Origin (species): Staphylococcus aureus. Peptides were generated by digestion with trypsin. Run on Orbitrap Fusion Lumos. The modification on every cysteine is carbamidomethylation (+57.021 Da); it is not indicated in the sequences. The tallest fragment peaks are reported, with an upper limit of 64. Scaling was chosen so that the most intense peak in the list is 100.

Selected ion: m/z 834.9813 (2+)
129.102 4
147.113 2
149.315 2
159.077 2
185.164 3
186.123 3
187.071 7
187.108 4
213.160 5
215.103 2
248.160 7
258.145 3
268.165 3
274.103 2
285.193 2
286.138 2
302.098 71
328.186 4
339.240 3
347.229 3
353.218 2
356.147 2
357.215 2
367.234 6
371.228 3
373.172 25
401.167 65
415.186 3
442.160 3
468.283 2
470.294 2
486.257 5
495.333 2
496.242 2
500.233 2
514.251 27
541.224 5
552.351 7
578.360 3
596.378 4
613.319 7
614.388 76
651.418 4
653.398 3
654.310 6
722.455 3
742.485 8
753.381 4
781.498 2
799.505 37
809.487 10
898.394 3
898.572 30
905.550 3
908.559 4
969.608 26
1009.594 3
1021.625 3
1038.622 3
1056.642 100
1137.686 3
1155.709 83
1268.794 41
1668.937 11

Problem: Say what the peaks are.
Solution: {"y1-H2O": 129.102, "y1": 147.113, "a2": 159.077, "int(VI-CO)": 185.164, "int(GK)": 186.123, "b2": 187.071, "int(VS)": 187.108, "int(VI)": 213.160, "int(DV)": 215.103, "y2": 248.160, "int(VSA)": 258.145, "int(PGL)": 268.165, "a3": 274.103, "int(VGK)": 285.193, "int(ADV)": 286.138, "b3": 302.098, "int(DVI)": 328.186, "y3": 347.229, "int(VSAV)": 357.215, "int(PGLV)": 367.234, "int(IVSA)": 371.228, "a4": 373.172, "b4": 401.167, "int(PGLVT)": 468.283, "a5": 486.257, "b5-H2O": 496.242, "b5": 514.251, "y12++": 578.360, "y6-H2O": 596.378, "b6": 613.319, "y6": 614.388, "y7": 742.485, "b8-H2O": 753.381, "y8-H2O": 781.498, "y8": 799.505, "y9": 898.572, "y10": 969.608, "y11-H2O": 1038.622, "y11": 1056.642, "y12": 1155.709, "y13": 1268.794}

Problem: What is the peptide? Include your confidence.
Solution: DADVIVSAVGKPGLVTK (confidence 99%)

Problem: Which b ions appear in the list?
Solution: b2, b3, b4, b5 and b6.